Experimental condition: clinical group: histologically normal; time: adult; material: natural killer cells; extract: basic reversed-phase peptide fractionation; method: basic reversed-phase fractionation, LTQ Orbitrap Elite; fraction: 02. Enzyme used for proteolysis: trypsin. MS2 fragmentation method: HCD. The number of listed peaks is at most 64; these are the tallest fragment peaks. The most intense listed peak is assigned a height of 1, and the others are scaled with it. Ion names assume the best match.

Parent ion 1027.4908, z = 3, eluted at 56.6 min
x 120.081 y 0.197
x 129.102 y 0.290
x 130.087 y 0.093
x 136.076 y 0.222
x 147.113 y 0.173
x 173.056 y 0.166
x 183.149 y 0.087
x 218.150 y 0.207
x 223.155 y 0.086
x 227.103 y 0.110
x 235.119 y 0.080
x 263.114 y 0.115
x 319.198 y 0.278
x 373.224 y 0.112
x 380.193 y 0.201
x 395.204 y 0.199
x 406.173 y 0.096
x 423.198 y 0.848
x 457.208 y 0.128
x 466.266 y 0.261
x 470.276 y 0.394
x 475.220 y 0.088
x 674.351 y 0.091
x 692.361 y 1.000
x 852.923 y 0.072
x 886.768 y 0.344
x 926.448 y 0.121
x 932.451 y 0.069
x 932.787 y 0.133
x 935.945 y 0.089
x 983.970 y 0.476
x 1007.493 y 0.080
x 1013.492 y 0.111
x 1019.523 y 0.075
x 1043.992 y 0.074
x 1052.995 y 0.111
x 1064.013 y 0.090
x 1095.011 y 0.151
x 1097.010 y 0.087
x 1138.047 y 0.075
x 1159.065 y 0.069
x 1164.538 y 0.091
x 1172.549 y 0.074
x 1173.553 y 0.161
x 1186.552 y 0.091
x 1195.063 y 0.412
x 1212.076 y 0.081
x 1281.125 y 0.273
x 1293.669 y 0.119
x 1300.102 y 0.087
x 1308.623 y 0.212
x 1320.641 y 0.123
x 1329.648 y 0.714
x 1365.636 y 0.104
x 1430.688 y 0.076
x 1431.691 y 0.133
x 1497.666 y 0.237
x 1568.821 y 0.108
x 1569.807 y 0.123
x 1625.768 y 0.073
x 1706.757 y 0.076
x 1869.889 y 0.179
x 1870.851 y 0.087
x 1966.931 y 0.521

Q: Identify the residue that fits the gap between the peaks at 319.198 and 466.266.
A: The distance between the peaks is 147.068, which fits the residue mass of phenylalanine (F), 147.068.

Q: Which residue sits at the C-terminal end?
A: K, lysine.

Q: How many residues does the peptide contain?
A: The peptide is 26 residues long.

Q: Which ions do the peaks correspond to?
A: 147.113 = y1 +K, 218.150 = y2 +A, 319.198 = y3 +T, 466.266 = y4 +F, 692.361 = y6 +PE, 1365.636 = y11, 1706.757 = y14 +PED, 1095.011 = y19++, 1159.065 = y20++ +K, 1281.125 = y22++ +PF, 1329.648 = y23++ +P, 886.768 = y23+++, 932.451 = y24+++ +H, 173.056 = b1 +[Carbamyl]-E, 423.198 = b3 +IH, 1064.013 = b18++, 1195.063 = b20++ +FD, 129.102 = y1-H2O, 130.087 = y1-NH3, 674.351 = y6-H2O, 1320.641 = y23-H2O++, 1186.552 = b20-NH3++, 395.204 = a3, 227.103 = PE internal, 235.119 = HP internal, 373.224 = PFK internal, 470.276 = PPFK internal, 475.220 = PEFT internal, 120.081 = imm F, 136.076 = imm Y, 932.787 = y24+++ 13C

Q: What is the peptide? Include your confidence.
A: [Carbamyl]-EIHPPFKPATGRPEDTFYFDPEFTAK (90%)